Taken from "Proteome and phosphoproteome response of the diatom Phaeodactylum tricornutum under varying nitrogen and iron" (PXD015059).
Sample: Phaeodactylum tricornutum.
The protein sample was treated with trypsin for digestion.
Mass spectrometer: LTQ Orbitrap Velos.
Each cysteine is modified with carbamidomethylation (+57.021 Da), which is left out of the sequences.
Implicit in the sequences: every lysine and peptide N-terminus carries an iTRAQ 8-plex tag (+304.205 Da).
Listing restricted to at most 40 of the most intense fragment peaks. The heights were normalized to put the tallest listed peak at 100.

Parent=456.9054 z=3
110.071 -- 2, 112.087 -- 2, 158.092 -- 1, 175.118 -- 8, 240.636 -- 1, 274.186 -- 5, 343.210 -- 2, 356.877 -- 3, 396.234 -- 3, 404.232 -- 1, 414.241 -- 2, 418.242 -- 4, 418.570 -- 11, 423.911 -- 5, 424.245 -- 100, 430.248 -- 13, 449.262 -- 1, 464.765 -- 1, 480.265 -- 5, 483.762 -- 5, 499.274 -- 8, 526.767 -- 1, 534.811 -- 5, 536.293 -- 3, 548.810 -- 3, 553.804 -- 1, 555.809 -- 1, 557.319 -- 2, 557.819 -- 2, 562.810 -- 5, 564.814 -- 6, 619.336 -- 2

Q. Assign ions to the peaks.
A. 175.118 (y1), 274.186 (y2), 449.262 (b2), 536.293 (b3), 396.234 (b5 2+), 464.765 (b6 2+), 158.092 (y1-NH3), 343.210 (y3-H3PO4), 480.265 (y4-H3PO4), 240.636 (y4-H3PO4 2+), 499.274 (b7-H3PO4 2+), 548.810 (b8-H3PO4 2+), 424.245 (precursor-H3PO4 3+), 110.071 (immonium H), 112.087 (immonium R-NH3)

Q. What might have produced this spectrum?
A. GSSVRHS[Phospho]VR, 99%

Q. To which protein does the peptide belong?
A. Leucine-rich repeat-containing N-terminal plant-type domain-containing protein (PHATRDRAFT_46212, B7G0G8), residues 212 to 220.